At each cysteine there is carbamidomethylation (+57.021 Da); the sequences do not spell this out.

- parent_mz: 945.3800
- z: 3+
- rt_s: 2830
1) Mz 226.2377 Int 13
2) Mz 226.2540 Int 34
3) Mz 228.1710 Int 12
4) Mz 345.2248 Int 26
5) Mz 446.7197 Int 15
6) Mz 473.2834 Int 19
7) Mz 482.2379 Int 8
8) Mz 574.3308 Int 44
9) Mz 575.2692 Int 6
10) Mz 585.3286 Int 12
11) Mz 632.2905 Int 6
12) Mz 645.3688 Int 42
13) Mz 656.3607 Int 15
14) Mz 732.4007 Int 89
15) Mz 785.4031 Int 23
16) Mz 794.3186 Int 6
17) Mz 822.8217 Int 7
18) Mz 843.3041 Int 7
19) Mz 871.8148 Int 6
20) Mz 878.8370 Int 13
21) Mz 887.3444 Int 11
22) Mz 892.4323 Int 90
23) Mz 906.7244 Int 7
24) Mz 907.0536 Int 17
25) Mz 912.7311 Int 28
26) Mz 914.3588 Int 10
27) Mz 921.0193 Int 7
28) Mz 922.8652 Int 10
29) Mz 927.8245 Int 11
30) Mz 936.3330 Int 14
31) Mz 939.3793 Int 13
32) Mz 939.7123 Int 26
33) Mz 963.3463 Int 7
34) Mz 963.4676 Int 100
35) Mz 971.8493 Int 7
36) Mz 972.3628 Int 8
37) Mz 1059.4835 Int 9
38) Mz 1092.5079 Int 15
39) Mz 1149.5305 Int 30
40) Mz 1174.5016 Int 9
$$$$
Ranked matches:
1. VKVEEAECNDS(ph)DDNGEACSATQGLR 99%
Formula: C106H173N34O51PS2 | Theoretical neutral mass: 2833.1168 Da | Precursor mass error: +0.5 ppm | Share of listed intensity explained: 84% | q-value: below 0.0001 | Observed mass: 2833.118 Da
Identified fragments:
- 228.17: b2
- 345.22: y3
- 446.72: y8++
- 473.28: y4
- 482.24: y9++
- 574.33: y5
- 575.27: y11++
- 585.33: b5
- 632.29: y12++
- 645.37: y6
- 656.36: b6
- 732.40: y7
- 785.40: b7
- 794.32: b14-H3PO4++
- 822.82: b15-H3PO4++
- 843.30: b14++
- 871.81: b15++
- 887.34: b16-H3PO4++
- 892.43: y8
- 922.87: b17-H3PO4++
- 927.82: b16-NH3++
- 936.33: b16++
- 939.38: precursor-H2O+++
- 939.71: precursor-NH3+++
- 963.35: b17-NH3++
- 963.47: y9
- 971.85: b17++
- 1059.48: b9
- 1092.51: y10
- 1149.53: y11
- 1174.50: b10

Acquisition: Sample from Arabidopsis thaliana. Sample details: strain: Col-0; genotype: wild type; material: shoot; treatment: abscisic acid (ABA); dose: 50 µM; time: 90 min; extract: phosphopeptide enrichment (HAMMOC). Proteins were digested with trypsin. Fragmentation was carried out by HCD, with Q Exactive as the instrument.